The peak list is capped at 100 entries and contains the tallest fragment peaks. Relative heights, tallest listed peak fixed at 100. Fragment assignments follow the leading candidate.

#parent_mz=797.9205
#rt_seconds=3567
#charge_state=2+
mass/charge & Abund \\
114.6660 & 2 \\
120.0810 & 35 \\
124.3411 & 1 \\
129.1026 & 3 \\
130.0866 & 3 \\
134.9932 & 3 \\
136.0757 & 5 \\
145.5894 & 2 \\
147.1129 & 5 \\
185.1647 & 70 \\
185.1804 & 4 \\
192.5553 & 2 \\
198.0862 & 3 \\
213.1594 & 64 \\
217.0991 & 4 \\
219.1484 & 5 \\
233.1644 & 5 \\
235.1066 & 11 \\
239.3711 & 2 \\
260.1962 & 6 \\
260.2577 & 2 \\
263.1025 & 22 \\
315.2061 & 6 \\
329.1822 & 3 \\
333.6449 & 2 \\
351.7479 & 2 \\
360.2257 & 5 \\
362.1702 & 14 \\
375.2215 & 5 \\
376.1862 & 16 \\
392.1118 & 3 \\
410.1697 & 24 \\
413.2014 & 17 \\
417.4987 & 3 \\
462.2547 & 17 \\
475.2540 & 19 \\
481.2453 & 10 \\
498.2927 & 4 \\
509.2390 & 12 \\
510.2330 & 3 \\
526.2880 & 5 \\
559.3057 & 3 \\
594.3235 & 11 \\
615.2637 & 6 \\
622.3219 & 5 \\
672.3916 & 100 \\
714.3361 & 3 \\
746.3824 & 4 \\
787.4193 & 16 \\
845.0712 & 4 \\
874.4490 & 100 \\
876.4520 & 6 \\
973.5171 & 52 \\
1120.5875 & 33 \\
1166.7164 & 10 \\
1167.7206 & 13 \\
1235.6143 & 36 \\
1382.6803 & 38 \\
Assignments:
| m/z | ion |
|---|---|
| 672.3916 | y6 |
| 874.4490 | y8 |
| 185.1647 | a2 |
| 213.1594 | b2 |
| 973.5171 | y9 |
| 1382.6803 | y12 |
| 1235.6143 | y11 |
| 120.0810 | Imm-F |
| 1120.5875 | y10 |
| 410.1697 | internal FDF |
| 263.1025 | internal FD |
| 475.2540 | b4 |
| 462.2547 | y4 |
| 413.2014 | internal SDPL |
| 376.1862 | internal LFD |
| 787.4193 | y7 |
| 362.1702 | internal DFV |
| 509.2390 | internal FDFV |
| 594.3235 | a5 |
| 235.1066 | internal FD-CO |
| 260.1962 | y2 |
| 526.2880 | internal PLSDL |
| 622.3219 | b5 |
| 147.1129 | y1 |
| 360.2257 | b3 |
| 375.2215 | y3 |
| 130.0866 | y1-NH3 |
| 129.1026 | y1-H2O |
Peptide: VLFDFVSDPLSDLK, firm
Mass error: -1.6 ppm | Matched intensity: 86% | Backbone bonds with an ion: 11 of 13 | Neutral mass: 1593.826 Da

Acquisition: Species of origin: Homo sapiens. Frag. method: HCD.